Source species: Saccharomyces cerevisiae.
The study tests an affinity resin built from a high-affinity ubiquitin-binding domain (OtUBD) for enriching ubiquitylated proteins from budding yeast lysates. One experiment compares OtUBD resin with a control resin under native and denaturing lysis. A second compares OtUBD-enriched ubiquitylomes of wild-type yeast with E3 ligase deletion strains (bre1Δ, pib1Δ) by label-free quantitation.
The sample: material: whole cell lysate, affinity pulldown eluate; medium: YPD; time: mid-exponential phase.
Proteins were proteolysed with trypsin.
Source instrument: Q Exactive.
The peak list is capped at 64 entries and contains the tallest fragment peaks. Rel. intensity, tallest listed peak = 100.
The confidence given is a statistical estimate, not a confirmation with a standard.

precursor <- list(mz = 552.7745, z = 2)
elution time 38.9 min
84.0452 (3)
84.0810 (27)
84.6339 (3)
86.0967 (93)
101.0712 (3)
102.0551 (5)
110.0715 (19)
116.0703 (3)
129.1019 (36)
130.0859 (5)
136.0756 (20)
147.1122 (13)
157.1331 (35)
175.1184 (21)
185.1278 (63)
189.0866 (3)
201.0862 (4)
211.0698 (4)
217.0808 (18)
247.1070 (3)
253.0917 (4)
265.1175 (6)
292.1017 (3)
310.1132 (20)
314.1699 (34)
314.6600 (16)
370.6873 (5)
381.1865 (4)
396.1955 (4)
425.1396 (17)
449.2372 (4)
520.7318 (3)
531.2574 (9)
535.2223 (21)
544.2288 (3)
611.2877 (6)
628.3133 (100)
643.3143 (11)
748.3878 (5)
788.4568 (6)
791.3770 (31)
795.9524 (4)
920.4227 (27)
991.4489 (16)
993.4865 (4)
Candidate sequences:
1. IAEYPNGQGR (99%)
PTMs: none
Elemental formula: C47H73N15O16
Protein: Uncharacterized protein YMR160W (YMR160W, Q03823)
Position in protein: 57-66
Taxon: Saccharomyces cerevisiae
Stretches of unproven order: N6-G9
Peak identities:
84.0452 immonium E-H2O
86.0967 immonium L/I
101.0712 immonium Q
102.0551 immonium E
136.0756 immonium Y
157.1331 a2
175.1184 y1
185.1278 b2
201.0862 int(AE)
314.1699 b3
314.6600 y6(2+)
396.1955 y7(2+)
531.2574 y5
611.2877 y6-NH3
628.3133 y6
791.3770 y7
920.4227 y8
991.4489 y9